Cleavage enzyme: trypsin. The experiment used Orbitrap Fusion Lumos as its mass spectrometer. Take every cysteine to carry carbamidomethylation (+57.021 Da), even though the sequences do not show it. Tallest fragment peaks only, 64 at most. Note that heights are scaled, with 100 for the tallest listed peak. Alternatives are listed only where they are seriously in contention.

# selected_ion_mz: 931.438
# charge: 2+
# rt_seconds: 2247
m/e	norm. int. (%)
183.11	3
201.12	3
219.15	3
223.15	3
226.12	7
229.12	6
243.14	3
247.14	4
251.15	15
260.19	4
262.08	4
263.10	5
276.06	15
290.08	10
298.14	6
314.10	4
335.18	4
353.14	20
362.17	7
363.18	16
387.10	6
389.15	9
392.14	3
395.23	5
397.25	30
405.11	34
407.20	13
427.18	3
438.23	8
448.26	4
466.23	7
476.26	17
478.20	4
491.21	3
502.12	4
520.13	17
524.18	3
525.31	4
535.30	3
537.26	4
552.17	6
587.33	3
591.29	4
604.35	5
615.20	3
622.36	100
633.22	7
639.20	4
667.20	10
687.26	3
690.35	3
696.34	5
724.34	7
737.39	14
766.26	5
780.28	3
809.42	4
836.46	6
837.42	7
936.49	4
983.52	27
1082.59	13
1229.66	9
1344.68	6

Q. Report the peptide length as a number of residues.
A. 15 amino acid residues.

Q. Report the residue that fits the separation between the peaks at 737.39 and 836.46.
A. The gap amounts to 99.07; the matching residue is valine (V) at residue mass 99.07.

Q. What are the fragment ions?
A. a2 201.12; internal-FV-CO 219.15; internal-HL-CO 223.15; internal-PQ 226.12; b2 229.12; internal-FV 247.14; internal-HL 251.15; y2 260.19; internal-CE-CO 262.08; internal-DF 263.10; internal-N[Deamidated]C 276.06; internal-CE 290.08; internal-DFV 362.17; internal-PQH 363.18; internal-N[Deamidated]CE-H2O 387.10; b3 389.15; internal-EDF 392.14; y3 397.25; internal-N[Deamidated]CE 405.11; internal-PQHL 476.26; internal-DPQH 478.20; internal-EDFV 491.21; internal-N[Deamidated]CED 520.13; y4 525.31; internal-CEDF 552.17; b5-H2O 615.20; y5 622.36; b5 633.22; y6 737.39; b6 780.28; y7 836.46; y8 983.52; y9 1082.59; y10 1229.66; y11 1344.68

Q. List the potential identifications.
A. IN[Deamidated]CEDFVFVDPQHLK [good, 95%]

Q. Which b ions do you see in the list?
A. b2, b3, b5 and b6.

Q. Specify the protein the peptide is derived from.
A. Uncharacterized protein (Fjoh_1443, A5FJZ0), residues 14 to 28.

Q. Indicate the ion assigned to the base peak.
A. m/z 622.36 corresponds to y5, i.e. the last 5 residues (PQHLK), charge 1+.